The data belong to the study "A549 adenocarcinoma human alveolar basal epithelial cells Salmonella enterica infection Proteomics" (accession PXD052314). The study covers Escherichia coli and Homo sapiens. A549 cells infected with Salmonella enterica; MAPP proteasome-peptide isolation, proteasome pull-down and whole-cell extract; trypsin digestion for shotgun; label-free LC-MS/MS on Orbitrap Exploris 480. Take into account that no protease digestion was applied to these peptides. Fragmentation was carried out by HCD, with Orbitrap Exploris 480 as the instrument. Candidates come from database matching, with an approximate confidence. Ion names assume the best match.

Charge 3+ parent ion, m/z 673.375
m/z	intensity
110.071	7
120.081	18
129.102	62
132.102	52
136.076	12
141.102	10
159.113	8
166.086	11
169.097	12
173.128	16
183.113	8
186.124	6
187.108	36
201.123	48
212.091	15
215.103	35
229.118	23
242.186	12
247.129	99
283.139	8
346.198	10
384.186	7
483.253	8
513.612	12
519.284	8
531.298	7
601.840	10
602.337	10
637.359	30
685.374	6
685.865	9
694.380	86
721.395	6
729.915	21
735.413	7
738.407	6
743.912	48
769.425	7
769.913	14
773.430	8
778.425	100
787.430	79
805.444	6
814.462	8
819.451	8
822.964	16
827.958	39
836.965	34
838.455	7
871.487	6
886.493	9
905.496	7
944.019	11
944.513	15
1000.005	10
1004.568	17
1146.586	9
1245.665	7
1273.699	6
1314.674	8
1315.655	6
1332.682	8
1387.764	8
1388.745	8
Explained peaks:
132.102 → y1
247.129 → y2
346.198 → y3
838.455 → y16²⁺
242.186 → b2
531.298 → b5
602.337 → b6
905.496 → b8
1004.568 → b9
601.840 → b11²⁺
1273.699 → b12
637.359 → b12²⁺
1387.764 → b13
694.380 → b13²⁺
743.912 → b14²⁺
787.430 → b15²⁺
836.965 → b16²⁺
886.493 → b17²⁺
944.019 → b18²⁺
229.118 → y2-H2O
685.374 → b13-H2O²⁺
685.865 → b13-NH3²⁺
735.413 → b14-NH3²⁺
778.425 → b15-H2O²⁺
827.958 → b16-H2O²⁺
159.113 → VS-CO internal
169.097 → VS-H2O internal
187.108 → VS internal
215.103 → VD internal
384.186 → PTAN internal
483.253 → PTANV internal
120.081 → F immonium
944.513 → b18²⁺ iso1
Best candidate: KLTGMAFRVPTANVSVVDL
ID confidence: very strong
Modifications: none
Molecular formula: C90H152N24O26S
Calculated mass: 2017.1030 Da
Share of listed intensity explained: 69%
Backbone bonds with an ion: 14 of 18
From protein: Glyceraldehyde-3-phosphate dehydrogenase (GAPDH, P04406)
Neutral mass: 2017.103 Da
Order not fixed by the main ion series: K1-L2, G4-M5, F7-R8, P10-T11